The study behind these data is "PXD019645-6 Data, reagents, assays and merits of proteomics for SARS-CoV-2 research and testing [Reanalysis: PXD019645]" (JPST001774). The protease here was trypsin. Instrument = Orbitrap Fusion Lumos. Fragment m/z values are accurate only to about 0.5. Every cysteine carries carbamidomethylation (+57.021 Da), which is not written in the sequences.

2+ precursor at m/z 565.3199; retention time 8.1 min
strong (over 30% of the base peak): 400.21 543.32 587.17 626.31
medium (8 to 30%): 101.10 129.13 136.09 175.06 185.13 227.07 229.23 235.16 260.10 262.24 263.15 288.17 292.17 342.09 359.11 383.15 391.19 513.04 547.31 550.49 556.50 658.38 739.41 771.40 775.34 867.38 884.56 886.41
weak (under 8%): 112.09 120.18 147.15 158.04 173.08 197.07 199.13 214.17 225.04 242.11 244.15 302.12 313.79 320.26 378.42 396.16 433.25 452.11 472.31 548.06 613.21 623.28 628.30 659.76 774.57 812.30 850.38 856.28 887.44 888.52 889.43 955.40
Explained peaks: y1 = 175.06, y4 = 472.31, y5 = 543.32, y6 = 658.38, y8 = 886.41, b2 = 244.15, b5 = 587.17, b8 = 884.56, b9 = 955.40, y1-NH3 = 158.04, b2-NH3 = 227.07, b3-NH3 = 342.09, b8-NH3 = 867.38, b3 or y3 = 359.11, y7 or b7 = 771.40, p-H2O 2+ = 556.50, y8 isotope = 887.44
Candidates, best first:
- SRDIDALLAR: 99%
PTMs: none | Molecular formula: C47H84N16O16 | Theoretical neutral mass: 1128.6251 Da | Matched intensity: 35% | Cleavages seen: 6 of 9 | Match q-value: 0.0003